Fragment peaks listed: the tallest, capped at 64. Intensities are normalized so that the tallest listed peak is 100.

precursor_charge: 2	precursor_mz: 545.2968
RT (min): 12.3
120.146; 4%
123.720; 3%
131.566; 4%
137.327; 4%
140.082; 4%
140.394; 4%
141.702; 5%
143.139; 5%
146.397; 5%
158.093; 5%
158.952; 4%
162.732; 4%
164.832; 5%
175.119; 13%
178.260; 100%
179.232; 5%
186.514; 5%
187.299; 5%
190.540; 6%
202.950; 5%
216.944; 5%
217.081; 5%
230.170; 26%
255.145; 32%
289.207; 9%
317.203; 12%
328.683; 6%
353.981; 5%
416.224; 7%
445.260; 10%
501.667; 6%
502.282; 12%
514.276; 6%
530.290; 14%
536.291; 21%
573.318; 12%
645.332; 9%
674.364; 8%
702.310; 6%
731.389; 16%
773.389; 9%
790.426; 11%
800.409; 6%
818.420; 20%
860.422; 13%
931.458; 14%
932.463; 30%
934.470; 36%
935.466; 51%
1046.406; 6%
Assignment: [TMT6plex]-SQGATGSPR
Estimated confidence: firm
Also possible: none close
Mods: a TMT 6/10/11-plex tag on the N-terminus | Molecular formula: C41[13C]4H77N14[15N]O16 | Intensity explained: 38% | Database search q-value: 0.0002 | Observed mass: 1088.579 Da | Stretches of unproven order: none
Peak labels:
175.119 y1
416.224 y4
645.332 y7
773.389 y8
317.203 b1
445.260 b2
502.282 b3
573.318 b4
674.364 b5
731.389 b6
818.420 b7
158.093 y1-NH3
255.145 y2-NH3
800.409 b7-H2O
289.207 a1
790.426 a7
536.291 prec-H2O 2+
230.170 whole tag

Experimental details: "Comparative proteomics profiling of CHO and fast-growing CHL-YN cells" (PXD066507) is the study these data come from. Taxonomy: Cricetulus griseus. Recorded for this sample: tmt channels: CHO-K1-IgG cells, CHL-YN-IgG cells, lung tissue (triplicates); fraction: 12. The digesting enzyme was trypsin. Mass spectrometer Orbitrap Fusion Lumos, fragmentation HCD.